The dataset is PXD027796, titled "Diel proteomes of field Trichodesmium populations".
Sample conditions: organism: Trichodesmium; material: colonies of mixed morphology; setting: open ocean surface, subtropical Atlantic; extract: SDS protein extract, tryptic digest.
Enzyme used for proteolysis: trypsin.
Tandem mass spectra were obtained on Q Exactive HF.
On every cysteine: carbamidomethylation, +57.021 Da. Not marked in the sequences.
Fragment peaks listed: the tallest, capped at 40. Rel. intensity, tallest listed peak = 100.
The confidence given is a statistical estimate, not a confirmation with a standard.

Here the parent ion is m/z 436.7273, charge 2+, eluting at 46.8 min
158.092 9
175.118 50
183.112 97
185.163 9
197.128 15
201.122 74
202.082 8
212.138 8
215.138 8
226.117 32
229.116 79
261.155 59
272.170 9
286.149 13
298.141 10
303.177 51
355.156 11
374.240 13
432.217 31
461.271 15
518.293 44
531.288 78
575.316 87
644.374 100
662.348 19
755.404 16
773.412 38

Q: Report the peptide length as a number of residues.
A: It contains 9 residues.

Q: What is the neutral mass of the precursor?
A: Evaluating 2 × (m/z − 1.00728) gives 871.440 Da.

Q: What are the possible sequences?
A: [-17.0265]-QVSGGSLNK
Estimated probability: 0.99

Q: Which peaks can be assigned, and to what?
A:
m/z 183.112: a2
m/z 202.082: int(SGG)
m/z 261.155: y2
m/z 298.141: b3
m/z 355.156: b4
m/z 374.240: y3
m/z 461.271: y4
m/z 518.293: y5
m/z 575.316: y6
m/z 662.348: y7

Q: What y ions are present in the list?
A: y2, y3, y4, y5, y6 and y7.

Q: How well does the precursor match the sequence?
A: The calculated m/z is 436.7272, so the error is +0.1 ppm.